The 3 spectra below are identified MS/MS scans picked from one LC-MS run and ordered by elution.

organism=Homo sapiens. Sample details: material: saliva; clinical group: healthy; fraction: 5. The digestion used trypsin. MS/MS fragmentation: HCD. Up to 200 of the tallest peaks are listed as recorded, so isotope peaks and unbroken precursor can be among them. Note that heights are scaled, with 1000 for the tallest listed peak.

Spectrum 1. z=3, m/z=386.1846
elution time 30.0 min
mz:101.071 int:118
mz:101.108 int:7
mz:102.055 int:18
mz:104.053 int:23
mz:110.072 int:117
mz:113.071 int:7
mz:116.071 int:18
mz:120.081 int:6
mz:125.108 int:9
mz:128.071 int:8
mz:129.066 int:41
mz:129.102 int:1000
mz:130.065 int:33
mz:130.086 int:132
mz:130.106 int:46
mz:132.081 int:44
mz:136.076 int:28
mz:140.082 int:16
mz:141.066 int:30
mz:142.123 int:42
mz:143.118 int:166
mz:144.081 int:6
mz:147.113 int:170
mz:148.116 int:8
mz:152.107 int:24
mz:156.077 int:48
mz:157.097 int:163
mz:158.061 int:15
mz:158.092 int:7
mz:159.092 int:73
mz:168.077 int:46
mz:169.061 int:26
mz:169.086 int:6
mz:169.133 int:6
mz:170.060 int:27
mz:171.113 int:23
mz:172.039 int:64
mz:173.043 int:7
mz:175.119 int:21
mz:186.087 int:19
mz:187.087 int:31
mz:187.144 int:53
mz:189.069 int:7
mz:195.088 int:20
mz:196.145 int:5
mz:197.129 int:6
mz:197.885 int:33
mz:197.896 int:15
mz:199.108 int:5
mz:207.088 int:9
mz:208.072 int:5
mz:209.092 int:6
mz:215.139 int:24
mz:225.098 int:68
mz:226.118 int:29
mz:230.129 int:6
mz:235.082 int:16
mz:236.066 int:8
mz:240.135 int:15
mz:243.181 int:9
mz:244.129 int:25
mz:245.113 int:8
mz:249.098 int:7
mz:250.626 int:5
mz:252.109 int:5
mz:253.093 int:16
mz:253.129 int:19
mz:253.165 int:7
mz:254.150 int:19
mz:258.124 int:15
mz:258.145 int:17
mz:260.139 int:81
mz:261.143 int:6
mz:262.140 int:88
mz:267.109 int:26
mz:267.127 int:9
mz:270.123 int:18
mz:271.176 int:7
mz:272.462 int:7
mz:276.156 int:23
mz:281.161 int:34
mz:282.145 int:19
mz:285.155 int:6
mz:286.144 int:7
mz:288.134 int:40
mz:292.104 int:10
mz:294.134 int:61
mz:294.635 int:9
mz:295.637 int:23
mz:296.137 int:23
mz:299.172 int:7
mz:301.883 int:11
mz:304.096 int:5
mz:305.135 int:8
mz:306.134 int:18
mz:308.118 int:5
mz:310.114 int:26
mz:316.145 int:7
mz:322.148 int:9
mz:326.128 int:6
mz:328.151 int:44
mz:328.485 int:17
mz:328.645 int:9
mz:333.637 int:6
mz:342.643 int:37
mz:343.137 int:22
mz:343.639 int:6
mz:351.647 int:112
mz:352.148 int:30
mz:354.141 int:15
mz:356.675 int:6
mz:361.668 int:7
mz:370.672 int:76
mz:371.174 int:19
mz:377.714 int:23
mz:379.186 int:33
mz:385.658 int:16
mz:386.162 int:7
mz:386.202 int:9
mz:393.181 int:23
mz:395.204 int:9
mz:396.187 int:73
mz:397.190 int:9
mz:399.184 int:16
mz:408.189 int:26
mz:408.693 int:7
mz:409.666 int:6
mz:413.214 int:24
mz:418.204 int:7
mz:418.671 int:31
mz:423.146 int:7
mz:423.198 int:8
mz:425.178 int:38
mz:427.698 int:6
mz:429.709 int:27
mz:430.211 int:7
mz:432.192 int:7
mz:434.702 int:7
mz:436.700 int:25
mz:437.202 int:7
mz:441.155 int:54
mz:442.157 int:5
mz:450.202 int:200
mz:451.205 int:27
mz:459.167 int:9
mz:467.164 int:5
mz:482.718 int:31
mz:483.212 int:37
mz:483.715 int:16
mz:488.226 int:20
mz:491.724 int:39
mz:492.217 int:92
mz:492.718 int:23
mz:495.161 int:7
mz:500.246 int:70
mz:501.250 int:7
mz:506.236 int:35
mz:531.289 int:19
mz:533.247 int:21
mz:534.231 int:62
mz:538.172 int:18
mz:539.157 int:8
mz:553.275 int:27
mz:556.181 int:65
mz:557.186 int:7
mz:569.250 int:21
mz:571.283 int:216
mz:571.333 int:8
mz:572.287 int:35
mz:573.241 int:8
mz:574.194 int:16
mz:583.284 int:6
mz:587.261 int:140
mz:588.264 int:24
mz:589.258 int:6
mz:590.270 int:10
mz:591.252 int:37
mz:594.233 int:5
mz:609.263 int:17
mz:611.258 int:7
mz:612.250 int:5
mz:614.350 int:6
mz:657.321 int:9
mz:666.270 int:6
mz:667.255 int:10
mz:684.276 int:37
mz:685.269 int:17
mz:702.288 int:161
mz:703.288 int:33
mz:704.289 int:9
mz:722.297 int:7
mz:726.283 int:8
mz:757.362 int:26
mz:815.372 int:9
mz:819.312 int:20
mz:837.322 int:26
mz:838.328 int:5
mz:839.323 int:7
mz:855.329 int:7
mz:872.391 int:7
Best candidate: GVQGLN(deam)HGMDK
Confidence in the match: near certain
Error: -2.0 ppm; Order not fixed by the main ion series: G1-V2
Fragment matches: 147.113 y1, 262.140 y2, 393.181 y3, 450.202 y4, 587.261 y5, 294.134 y5^2, 702.288 y6, 351.647 y6^2, 815.372 y7, 408.189 y7^2, 872.391 y8, 436.700 y8^2, 157.097 b2, 285.155 b3, 130.086 y1-NH3, 244.129 y2-H2O, 245.113 y2-NH3, 432.192 y4-H2O, 569.250 y5-H2O, 684.276 y6-H2O, 342.643 y6-H2O^2, 343.137 y6-NH3^2, 399.184 y7-H2O^2, 427.698 y8-H2O^2, 491.724 y9-H2O^2, 492.217 y9-NH3^2, 129.102 a2, 143.118 internal-GL-CO, 158.092 internal-QG-CO, 171.113 internal-GL, 186.087 internal-QG, 189.069 internal-GM, 195.088 internal-HG, 225.098 internal-N(deam)H-CO, 253.093 internal-N(deam)H, 299.172 internal-QGL, 304.096 internal-GMD, 310.114 internal-N(deam)HG, 326.128 internal-HGM, 423.198 internal-GLN(deam)H, 441.155 internal-N(deam)HGM, 101.071 Q immonium, 101.108 K immonium, 104.053 M immonium, 110.072 H immonium, 130.106 a2 iso1, 148.116 y1 iso1, 294.635 y5^2 iso1, 343.639 y6-NH3^2 iso1, 352.148 y6^2 iso1, 408.693 y7^2 iso1, 437.202 y8^2 iso1, 442.157 internal-N(deam)HGM iso1, 451.205 y4 iso1, 492.718 y9-NH3^2 iso1, 588.264 y5 iso1, 703.288 y6 iso1, 704.289 y6 iso2

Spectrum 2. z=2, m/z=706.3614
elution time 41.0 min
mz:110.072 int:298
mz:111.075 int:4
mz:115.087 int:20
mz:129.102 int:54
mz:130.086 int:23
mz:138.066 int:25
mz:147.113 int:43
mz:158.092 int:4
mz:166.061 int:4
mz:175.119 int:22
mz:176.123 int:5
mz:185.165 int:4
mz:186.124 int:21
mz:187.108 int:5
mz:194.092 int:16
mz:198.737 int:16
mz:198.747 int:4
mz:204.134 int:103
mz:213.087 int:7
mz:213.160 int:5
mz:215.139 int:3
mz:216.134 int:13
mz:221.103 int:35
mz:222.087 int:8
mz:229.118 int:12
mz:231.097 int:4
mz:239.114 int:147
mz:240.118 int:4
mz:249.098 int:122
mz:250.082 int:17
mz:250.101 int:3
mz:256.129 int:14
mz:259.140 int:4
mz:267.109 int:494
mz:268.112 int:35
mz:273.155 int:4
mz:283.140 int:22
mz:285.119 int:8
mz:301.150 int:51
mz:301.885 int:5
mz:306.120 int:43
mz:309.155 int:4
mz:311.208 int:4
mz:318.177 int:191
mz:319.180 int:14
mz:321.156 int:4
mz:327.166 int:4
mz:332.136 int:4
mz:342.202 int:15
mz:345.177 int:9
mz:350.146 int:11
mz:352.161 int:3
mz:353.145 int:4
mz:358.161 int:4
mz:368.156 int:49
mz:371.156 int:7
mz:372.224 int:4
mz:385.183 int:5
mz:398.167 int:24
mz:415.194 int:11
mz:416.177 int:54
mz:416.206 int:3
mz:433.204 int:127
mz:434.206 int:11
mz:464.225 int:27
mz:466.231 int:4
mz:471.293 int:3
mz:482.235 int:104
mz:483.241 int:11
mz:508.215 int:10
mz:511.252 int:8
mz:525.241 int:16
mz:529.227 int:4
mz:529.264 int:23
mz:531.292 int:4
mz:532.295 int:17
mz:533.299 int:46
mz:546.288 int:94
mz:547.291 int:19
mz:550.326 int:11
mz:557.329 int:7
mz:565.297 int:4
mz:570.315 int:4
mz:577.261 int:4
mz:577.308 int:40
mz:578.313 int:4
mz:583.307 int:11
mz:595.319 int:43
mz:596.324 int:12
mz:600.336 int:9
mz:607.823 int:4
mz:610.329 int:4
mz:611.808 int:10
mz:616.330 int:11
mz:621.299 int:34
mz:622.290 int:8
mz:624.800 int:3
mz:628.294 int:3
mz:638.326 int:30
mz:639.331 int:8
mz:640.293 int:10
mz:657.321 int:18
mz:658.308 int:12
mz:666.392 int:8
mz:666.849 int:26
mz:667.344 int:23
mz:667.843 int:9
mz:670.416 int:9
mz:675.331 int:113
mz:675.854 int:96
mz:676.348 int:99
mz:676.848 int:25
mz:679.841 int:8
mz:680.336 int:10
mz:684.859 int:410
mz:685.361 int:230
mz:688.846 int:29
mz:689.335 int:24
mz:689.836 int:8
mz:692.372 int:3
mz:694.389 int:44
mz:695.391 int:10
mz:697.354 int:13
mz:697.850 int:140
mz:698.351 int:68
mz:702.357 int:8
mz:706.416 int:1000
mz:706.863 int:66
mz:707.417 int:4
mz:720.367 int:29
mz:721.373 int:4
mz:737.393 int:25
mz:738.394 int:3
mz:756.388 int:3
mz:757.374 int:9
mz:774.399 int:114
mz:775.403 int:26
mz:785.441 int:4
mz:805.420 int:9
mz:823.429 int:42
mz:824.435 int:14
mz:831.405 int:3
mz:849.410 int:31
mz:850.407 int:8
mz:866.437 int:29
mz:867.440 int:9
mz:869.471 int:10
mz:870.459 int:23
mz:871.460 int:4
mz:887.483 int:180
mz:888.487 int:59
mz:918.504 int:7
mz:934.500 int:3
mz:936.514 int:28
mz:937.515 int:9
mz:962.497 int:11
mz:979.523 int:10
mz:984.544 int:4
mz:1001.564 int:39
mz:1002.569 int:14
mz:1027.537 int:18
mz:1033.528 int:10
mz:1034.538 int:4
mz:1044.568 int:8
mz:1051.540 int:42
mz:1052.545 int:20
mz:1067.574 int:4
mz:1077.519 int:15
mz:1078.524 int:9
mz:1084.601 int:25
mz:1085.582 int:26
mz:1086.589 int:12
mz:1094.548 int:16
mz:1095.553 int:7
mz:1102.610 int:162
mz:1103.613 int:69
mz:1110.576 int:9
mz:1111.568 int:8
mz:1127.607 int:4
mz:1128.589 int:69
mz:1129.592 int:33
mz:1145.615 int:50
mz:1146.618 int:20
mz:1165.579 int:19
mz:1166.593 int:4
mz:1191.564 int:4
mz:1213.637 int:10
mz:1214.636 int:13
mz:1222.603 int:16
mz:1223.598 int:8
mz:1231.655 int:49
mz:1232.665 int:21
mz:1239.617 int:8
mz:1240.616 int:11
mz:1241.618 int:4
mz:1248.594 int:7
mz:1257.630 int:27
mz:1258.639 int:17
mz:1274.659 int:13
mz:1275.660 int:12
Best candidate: HETR(cit)LVEIDNGK
Confidence in the match: near certain
Error: -1.5 ppm; Order not fixed by the main ion series: none
Fragment matches: 147.113 y1, 204.134 y2, 318.177 y3, 433.204 y4, 546.288 y5, 675.331 y6, 774.399 y7, 887.483 y8, 1044.568 y9, 1145.615 y10, 1274.659 y11, 267.109 b2, 368.156 b3, 525.241 b4, 638.326 b5, 737.393 b6, 866.437 b7, 979.523 b8, 1094.548 b9, 129.102 y1-H2O, 130.086 y1-NH3, 186.124 y2-H2O, 187.108 y2-NH3, 301.150 y3-NH3, 415.194 y4-H2O, 416.177 y4-NH3, 529.264 y5-NH3, 657.321 y6-H2O, 658.308 y6-NH3, 756.388 y7-H2O, 757.374 y7-NH3, 869.471 y8-H2O, 870.459 y8-NH3, 1027.537 y9-NH3, 1127.607 y10-H2O, 1128.589 y10-NH3, 1257.630 y11-NH3, 249.098 b2-H2O, 350.146 b3-H2O, 508.215 b4-NH3, 621.299 b5-NH3, 720.367 b6-NH3, 849.410 b7-NH3, 962.497 b8-NH3, 1077.519 b9-NH3, 1191.564 b10-NH3, 1248.594 b11-NH3, 624.800 b11-NH3^2, 239.114 a2, 610.329 a5, 697.354 p-H2O^2, 697.850 p-NH3^2, 185.165 internal-LV-CO, 213.087 internal-ET-H2O, 213.160 internal-LV, 229.118 internal-VE, 231.097 internal-ET, 259.140 internal-TR(cit), 342.202 internal-LVE, 358.161 internal-EID, 372.224 internal-TR(cit)L, 471.293 internal-TR(cit)LV, 110.072 H immonium, 111.075 H immonium iso1, 240.118 a2 iso1, 250.101 b2-H2O iso1, 268.112 b2 iso1, 319.180 y3 iso1, 434.206 y4 iso1, 547.291 y5 iso1, 639.331 b5 iso1, 698.351 p-NH3^2 iso1, 721.373 b6-NH3 iso1, 738.394 b6 iso1, 775.403 y7 iso1, 850.407 b7-NH3 iso1, 867.440 b7 iso1, 871.460 y8-NH3 iso1, 888.487 y8 iso1, 1078.524 b9-NH3 iso1, 1095.553 b9 iso1, 1129.592 y10-NH3 iso1, 1146.618 y10 iso1, 1258.639 y11-NH3 iso1, 1275.660 y11 iso1

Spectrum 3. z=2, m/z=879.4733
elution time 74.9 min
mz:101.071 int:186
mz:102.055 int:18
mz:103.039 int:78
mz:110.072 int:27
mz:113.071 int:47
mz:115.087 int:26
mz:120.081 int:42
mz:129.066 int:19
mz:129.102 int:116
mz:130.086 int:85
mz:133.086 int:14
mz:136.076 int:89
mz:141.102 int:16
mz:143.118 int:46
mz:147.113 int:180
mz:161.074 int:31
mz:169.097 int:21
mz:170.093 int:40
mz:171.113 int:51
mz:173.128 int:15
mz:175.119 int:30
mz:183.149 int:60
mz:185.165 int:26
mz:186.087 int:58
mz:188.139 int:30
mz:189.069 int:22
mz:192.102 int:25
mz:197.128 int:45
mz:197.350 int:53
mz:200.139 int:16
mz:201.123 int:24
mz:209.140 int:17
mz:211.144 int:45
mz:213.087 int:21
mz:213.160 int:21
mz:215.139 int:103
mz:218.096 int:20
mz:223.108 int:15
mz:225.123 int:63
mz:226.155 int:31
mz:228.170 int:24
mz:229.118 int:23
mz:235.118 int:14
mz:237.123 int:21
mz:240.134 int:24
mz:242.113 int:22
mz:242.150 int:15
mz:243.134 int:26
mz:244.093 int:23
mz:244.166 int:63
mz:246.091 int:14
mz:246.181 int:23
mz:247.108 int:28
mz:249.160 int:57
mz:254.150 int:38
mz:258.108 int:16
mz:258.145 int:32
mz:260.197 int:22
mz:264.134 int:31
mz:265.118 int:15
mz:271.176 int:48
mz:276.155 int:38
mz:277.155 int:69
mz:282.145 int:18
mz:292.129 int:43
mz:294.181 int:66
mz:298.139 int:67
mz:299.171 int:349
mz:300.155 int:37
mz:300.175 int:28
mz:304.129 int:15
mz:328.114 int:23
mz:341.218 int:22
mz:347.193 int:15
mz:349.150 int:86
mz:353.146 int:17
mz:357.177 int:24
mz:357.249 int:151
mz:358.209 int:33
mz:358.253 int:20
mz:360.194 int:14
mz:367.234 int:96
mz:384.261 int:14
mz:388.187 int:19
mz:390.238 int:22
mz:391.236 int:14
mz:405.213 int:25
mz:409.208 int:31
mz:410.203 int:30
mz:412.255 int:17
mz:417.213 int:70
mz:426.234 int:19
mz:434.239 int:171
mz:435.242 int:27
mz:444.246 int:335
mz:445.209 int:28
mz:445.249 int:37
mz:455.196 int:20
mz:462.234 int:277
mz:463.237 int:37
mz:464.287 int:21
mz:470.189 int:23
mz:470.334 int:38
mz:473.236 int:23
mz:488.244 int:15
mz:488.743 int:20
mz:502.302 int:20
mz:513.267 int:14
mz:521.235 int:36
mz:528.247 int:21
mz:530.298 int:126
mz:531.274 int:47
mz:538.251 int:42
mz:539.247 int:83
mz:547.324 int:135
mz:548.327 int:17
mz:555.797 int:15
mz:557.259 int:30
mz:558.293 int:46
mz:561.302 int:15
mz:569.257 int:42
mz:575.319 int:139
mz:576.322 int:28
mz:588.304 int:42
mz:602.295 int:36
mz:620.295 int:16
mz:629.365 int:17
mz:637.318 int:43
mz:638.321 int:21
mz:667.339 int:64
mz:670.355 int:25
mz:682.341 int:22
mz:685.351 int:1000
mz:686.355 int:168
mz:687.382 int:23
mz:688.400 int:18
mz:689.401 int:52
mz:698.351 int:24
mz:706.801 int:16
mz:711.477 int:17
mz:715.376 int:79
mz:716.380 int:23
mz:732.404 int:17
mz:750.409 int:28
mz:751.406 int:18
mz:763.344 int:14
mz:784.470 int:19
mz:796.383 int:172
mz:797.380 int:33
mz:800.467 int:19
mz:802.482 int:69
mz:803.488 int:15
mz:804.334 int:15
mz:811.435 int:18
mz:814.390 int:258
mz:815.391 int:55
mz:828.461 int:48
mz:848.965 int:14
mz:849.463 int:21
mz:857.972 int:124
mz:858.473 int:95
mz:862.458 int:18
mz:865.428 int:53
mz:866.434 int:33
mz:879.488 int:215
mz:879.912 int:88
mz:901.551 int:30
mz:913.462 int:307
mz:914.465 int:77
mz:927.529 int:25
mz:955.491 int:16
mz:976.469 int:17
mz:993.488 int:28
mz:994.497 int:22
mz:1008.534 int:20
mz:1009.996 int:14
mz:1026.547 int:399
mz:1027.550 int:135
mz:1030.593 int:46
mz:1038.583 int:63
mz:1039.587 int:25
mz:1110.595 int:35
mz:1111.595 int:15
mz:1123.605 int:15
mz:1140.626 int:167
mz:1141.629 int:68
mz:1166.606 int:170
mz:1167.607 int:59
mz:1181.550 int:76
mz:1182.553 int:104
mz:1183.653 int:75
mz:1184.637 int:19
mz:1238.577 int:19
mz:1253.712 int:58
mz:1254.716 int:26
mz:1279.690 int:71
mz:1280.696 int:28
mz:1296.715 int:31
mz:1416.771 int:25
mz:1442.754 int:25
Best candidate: LGQYIR(cit)LVEPGSPAEK
Confidence in the match: near certain
Error: -2.2 ppm; Order not fixed by the main ion series: L1-G2
Fragment matches: 147.113 y1, 276.155 y2, 347.193 y3, 444.246 y4, 531.274 y5, 588.304 y6, 685.351 y7, 814.390 y8, 913.462 y9, 1026.547 y10, 1296.715 y12, 171.113 b2, 299.171 b3, 462.234 b4, 575.319 b5, 732.404 b6, 129.102 y1-H2O, 130.086 y1-NH3, 258.145 y2-H2O, 426.234 y4-H2O, 513.267 y5-H2O, 667.339 y7-H2O, 796.383 y8-H2O, 1008.534 y10-H2O, 1166.606 y11-NH3, 1279.690 y12-NH3, 1442.754 y13-NH3, 282.145 b3-NH3, 445.209 b4-NH3, 558.293 b5-NH3, 715.376 b6-NH3, 828.461 b7-NH3, 927.529 b8-NH3, 143.118 a2, 271.176 a3, 434.239 a4, 547.324 a5, 141.102 internal-PA-CO, 169.097 internal-PA, 185.165 internal-LV-CO, 186.087 internal-GQ, 201.123 internal-VE-CO, 213.160 internal-LV, 229.118 internal-VE, 242.113 internal-PGS, 249.160 internal-YI-CO, 264.134 internal-QY-CO, 277.155 internal-YI, 292.129 internal-QY, 298.139 internal-PAE, 349.150 internal-GQY, 384.261 internal-IR(cit)L, 405.213 internal-QYI, 410.203 internal-PGSPA, 539.247 internal-PGSPAE, 101.071 Q immonium, 102.055 E immonium, 136.076 Y immonium, 300.175 b3 iso1, 435.242 a4 iso1, 445.249 y4 iso1, 463.237 b4 iso1, 548.327 a5 iso1, 576.322 b5 iso1, 686.355 y7 iso1, 716.380 b6-NH3 iso1, 797.380 y8-H2O iso1, 815.391 y8 iso1, 914.465 y9 iso1, 1027.550 y10 iso1, 1167.607 y11-NH3 iso1, 1280.696 y12-NH3 iso1